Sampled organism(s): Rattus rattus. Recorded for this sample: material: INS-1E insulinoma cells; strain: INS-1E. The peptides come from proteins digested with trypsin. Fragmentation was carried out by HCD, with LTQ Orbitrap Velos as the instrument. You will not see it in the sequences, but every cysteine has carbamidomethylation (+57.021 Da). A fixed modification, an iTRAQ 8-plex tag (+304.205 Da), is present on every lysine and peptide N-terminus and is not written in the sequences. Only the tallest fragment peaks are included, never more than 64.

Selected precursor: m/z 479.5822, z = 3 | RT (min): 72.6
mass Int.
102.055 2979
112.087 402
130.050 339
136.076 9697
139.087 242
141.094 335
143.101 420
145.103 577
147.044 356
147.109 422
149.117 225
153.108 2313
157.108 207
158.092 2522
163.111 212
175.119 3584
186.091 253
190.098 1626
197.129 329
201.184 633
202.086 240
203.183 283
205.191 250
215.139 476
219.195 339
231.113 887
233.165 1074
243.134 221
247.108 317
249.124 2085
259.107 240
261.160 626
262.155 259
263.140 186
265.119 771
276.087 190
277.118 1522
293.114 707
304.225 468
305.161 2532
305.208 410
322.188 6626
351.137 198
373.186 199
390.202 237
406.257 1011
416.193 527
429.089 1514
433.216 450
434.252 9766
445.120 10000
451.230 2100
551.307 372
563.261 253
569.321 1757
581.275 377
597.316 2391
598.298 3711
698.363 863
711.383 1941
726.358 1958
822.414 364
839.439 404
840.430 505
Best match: EYELFEFR
Confidence in the match: very strong
Mods: only the fixed ones | Calculated monoisotopic mass: 1435.7290 Da | Precursor mass error: -3.0 ppm | Share of listed intensity explained: 72% | Bond coverage: 7 of 7 | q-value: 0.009 | Observed mass: 1435.725 Da
Peak labels: 175.12 y1 +R | 322.19 y2 +F | 451.23 y3 +E | 598.30 y4 +F | 711.38 y5 +L | 840.43 y6 +E | 434.25 b1 +E | 597.32 b2 +Y | 726.36 b3 +E | 839.44 b4 +L | 157.11 y1-H2O | 158.09 y1-NH3 | 305.16 y2-NH3 | 433.22 y3-H2O | 581.28 y4-NH3 | 822.41 y6-H2O | 406.26 a1 | 569.32 a2 | 698.36 a3 | 215.14 int. EL-CO | 233.17 int. LF-CO | 243.13 int. EL | 249.12 int. FE-CO | 259.11 int. FE-H2O | 261.16 int. LF | 265.12 int. YE-CO | 277.12 int. FE | 293.11 int. YE | 390.20 int. ELF | 102.06 imm(E) | 112.09 imm(R-NH3) | 136.08 imm(Y) | 305.21 intact tag